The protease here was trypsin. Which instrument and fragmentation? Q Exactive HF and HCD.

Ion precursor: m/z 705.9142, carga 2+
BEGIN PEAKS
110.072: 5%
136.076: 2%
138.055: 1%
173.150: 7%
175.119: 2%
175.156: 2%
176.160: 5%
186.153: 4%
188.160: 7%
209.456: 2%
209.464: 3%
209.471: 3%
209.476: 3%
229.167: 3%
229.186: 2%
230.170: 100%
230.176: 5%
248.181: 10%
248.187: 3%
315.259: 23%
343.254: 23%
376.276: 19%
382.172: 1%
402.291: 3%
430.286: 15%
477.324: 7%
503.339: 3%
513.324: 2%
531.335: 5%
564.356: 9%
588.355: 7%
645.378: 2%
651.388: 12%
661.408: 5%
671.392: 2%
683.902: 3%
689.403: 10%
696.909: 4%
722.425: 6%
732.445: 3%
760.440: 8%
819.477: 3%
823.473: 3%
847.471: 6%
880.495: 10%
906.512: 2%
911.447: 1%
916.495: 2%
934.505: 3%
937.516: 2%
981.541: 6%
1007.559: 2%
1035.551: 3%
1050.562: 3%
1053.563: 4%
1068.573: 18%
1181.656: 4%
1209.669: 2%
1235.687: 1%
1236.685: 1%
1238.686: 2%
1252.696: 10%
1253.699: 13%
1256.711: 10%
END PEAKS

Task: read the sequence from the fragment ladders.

Since the precursor at m/z 705.9142 has charge 2+, its neutral mass is 1409.814 Da.

y series from the C-terminal end, starting value H2O + H+ (19.018):
y1 376.276: +357.258 = K(+229.16)
y2 477.324: +101.048 = T
y3 564.356: +87.032 = S
y4 651.388: +87.032 = S
y5 722.425: +71.037 = A
y6 823.473: +101.048 = T
y7 880.495: +57.022 = G
y8 981.541: +101.046 = T
y9 1068.573: +87.032 = S
Last y -> MH+ (whole peptide): 342.25 = L/I with the terminal +229.16

b ladder (N-terminus first), start = proton (1.007):
b1 343.254: +342.247 = L/I with the terminal +229.16
b2 430.286: +87.032 = S
b3 531.335: +101.049 = T
b4 588.355: +57.020 = G
b5 689.403: +101.048 = T
b6 760.440: +71.037 = A
b7 847.471: +87.031 = S
b8 934.505: +87.034 = S
b9 1035.551: +101.046 = T
The last b ion falls 357.26 short of MH+ minus water, which corresponds to K(+229.16)

The peptide [TMT6plex]-ISTGTASSTK[TMT6plex] is the match, with a theoretical mass of 1409.813 Da. Note that the steps do not separate L from I.

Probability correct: 0.99
Peaks accounted for:
tag ion: 230.17
a1: 315.26
b1: 343.25
y1: 376.28
a2: 402.29
b2: 430.29
y2: 477.32
a3: 503.34
b3-18: 513.32
b3: 531.34
y3: 564.36
b4: 588.36
y4: 651.39
a5: 661.41
b5-18: 671.39
b5: 689.40
precursor-18^2+: 696.91
y5: 722.43
a6: 732.45
b6: 760.44
a7: 819.48
y6: 823.47
b7: 847.47
y7: 880.50
a8: 906.51
b8-18: 916.50
b8: 934.51
y8: 981.54
a9: 1007.56
b9: 1035.55
y9-18: 1050.56
y9: 1068.57